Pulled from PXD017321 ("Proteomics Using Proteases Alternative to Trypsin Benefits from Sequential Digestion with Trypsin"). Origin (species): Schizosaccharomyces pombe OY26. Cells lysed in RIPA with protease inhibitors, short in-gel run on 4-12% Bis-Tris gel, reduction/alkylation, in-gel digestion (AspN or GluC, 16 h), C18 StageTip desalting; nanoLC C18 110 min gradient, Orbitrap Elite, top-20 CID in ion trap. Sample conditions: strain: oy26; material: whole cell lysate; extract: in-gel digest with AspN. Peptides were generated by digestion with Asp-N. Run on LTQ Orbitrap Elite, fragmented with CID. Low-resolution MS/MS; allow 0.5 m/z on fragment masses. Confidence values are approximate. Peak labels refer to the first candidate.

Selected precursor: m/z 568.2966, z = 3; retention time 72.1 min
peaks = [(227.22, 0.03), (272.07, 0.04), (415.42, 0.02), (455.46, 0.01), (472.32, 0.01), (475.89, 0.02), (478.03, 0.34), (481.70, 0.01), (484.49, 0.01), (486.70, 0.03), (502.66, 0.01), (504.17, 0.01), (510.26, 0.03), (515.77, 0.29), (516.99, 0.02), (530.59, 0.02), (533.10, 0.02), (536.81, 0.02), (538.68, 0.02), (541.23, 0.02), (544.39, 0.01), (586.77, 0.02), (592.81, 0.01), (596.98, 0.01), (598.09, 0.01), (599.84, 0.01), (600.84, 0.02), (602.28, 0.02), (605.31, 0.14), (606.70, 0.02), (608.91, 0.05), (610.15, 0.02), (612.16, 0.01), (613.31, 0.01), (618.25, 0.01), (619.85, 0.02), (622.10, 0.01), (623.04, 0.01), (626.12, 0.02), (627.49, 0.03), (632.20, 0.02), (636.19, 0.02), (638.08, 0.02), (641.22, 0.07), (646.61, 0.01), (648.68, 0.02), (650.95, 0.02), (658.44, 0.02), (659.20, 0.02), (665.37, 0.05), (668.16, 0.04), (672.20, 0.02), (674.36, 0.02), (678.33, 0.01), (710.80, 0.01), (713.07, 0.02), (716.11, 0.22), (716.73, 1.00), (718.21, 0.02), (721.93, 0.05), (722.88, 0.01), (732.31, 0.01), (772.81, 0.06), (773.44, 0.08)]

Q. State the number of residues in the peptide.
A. Number of residues: 15.

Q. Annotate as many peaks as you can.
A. {"272.07": "b3", "478.03": "y12 3+", "515.77": "y13 3+", "716.73": "y12 2+", "772.81": "y13 2+"}

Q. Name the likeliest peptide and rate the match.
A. SALPYVRSPPAWC(cam)KA 99%